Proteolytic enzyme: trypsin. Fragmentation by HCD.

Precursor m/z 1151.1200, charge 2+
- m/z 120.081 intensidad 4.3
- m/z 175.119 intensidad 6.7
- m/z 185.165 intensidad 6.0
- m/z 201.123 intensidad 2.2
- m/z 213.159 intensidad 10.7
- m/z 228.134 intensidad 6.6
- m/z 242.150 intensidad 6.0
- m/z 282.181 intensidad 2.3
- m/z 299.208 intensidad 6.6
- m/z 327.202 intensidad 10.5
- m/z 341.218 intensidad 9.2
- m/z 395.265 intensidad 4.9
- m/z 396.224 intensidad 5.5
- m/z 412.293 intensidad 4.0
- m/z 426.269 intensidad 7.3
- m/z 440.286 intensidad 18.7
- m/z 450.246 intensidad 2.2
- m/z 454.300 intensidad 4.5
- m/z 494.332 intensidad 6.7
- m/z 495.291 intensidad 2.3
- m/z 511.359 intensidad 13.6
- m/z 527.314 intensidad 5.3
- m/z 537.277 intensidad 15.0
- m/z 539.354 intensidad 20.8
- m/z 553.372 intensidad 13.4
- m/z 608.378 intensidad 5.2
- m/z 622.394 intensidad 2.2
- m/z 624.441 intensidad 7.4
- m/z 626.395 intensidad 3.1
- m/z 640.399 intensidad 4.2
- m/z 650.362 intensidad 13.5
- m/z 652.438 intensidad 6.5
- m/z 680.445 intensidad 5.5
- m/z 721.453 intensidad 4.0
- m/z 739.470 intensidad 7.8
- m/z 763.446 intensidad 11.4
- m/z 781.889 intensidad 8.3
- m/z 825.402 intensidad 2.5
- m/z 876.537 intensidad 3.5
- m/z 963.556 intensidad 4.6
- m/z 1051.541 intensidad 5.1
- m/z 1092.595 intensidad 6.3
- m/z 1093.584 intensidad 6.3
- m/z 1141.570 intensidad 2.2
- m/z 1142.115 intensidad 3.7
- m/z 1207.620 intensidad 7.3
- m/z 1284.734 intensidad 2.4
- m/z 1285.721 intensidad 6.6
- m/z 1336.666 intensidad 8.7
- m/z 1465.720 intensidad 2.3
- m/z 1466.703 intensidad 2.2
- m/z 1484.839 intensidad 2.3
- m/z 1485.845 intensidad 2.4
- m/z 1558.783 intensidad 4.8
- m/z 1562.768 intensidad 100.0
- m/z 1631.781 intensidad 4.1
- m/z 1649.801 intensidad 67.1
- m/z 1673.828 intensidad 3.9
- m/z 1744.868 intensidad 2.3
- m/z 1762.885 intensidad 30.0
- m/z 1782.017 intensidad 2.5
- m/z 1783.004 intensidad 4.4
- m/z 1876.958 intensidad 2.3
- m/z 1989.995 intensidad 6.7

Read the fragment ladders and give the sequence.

Precursor m/z 1151.1200, charge 2+, neutral mass 2300.225 Da.

With water plus a proton (19.018) as the starting point, the y ladder from the C-terminus reads:
y1 175.119: +156.101 = R
y3 450.246: +275.127 = perhaps F + Q, or K + M(+15.99) (order unknown)
y4 537.277: +87.031 = S
y5 650.362: +113.085 = L/I
y6 763.446: +113.084 = L/I
y7 876.537: +113.091 = L/I
y8 963.556: +87.019 = S
y9 1092.595: +129.039 = tentatively E
y10 1207.620: +115.025 = D
y11 1336.666: +129.046 = E
y12 1465.720: +129.054 = E
y13 1562.768: +97.048 = P
y14 1649.801: +87.033 = S
y15 1762.885: +113.084 = L/I
y? 1989.995: +227.110 = perhaps L/I + N, or Q + V (order unknown)
MH+ exceeds the last y ion by 311.24, corresponding to an unresolved gap

b series read N-terminus first; origin at a proton (1.007):
b2 213.159: +212.152 = perhaps L/I + V (order unknown)
b? 426.269: +213.110 = perhaps G + R, or N + V (order unknown)
b? 539.354: +113.085 = L/I
b? 652.438: +113.084 = L/I
b? 739.470: +87.032 = S

Given the precursor mass, the b ion at 213.159 and the y ion at 1989.995 break bonds that are 99.09 apart: V
Given the precursor mass, the b ion at 426.269 and the y ion at 1989.995 break bonds that are 114.02 apart: tentatively N, or G + G

Reading, N- to C-terminus: {212.152}V{114.02}LLSPEED{129.039}SLLLS{275.127}R (unresolved stretches are given as masses). Read L as L or I.

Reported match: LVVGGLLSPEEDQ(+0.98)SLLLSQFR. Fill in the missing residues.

212.152 Da is LV, whose residues add up to 212.152.
114.02 Da is GG, whose residues add up to 114.043.
129.039 Da is Q(+0.98), whose residues add up to 129.043.
275.127 Da is QF, whose residues add up to 275.127.
Whole peptide: calculated 2300.226 Da, measured 2300.225.

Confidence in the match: 99%
Matched peaks: 120.081 is imm. F, 175.119 is y1, 185.165 is a2, 201.123 is internal LS, 213.159 is b2, 228.134 is internal GGL, 327.202 is internal VGGL, 341.218 is internal GGLL, 426.269 is b5, 450.246 is y3, 511.359 is a6, 537.277 is y4, 539.354 is b6, 624.441 is a7, 650.362 is y5, 652.438 is b7, 721.453 is b8-18, 739.470 is b8, 763.446 is y6, 781.889 is y13(2+), 825.402 is y14(2+), 876.537 is y7, 963.556 is y8, 1092.595 is y9, 1142.115 is precursor-18(2+), 1207.620 is y10, 1336.666 is y11, 1465.720 is y12, 1562.768 is y13, 1631.781 is y14-18, 1649.801 is y14, 1744.868 is y15-18, 1762.885 is y15, 1989.995 is y18